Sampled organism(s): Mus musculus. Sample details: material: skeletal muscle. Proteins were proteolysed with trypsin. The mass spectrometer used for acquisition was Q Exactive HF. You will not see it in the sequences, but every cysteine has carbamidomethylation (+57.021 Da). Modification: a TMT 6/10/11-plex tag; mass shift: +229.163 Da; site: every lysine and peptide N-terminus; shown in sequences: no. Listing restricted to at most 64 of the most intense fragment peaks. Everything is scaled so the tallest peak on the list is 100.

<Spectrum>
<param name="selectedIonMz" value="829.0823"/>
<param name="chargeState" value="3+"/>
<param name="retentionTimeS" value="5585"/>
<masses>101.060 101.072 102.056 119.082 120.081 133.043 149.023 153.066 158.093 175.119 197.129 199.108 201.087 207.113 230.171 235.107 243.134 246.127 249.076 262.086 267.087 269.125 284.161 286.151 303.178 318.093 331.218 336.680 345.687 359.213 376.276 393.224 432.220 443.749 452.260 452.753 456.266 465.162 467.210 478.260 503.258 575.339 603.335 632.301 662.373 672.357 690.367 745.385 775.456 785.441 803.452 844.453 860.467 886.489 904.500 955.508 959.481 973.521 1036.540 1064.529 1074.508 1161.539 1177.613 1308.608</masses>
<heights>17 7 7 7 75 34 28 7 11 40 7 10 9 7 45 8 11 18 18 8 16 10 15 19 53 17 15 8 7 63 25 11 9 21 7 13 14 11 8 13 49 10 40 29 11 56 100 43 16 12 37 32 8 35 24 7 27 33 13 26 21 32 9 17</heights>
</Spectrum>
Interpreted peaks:
y(1) 175.119
y(2) 303.178
y(3) 432.220
y(4) 503.258
y(5) 632.301
y(6) 745.385
y(7) 844.453
y(8) 959.481
y(9) 1074.508
y(10) 1161.539
y(11) 1308.608
b(1) 359.213
b(2) 456.266
b(3) 603.335
b(4) 690.367
b(5) 803.452
b(6) 904.500
b(7) 1064.529
b(8) 1177.613
y(1)-NH3 158.093
y(2)-NH3 286.151
b(4)-H2O 672.357
b(5)-H2O 785.441
b(6)-H2O 886.489
a(1) 331.218
a(3) 575.339
a(4) 662.373
a(5) 775.456
a(7) 1036.540
internal EA 201.087
internal FS-CO 207.113
internal FS 235.107
internal LE 243.134
internal TC 262.086
internal SDD 318.093
internal FSDD 465.162
Imm-Q 101.072
Imm-E 102.056
Imm-F 120.081
Imm-C(cam) 133.043
intact tag 230.171
Candidate: EPFSLTCLFSDDVLEAEQR
Estimated confidence: 99%
Precursor error: +8.3 ppm | Share of listed intensity explained: 78% | Cleavages seen: 18 of 18 | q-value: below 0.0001 | From protein: Myomesin-3 (Myom3, A2ABU4) | Species: Mus musculus | Measured neutral mass: 2484.225 Da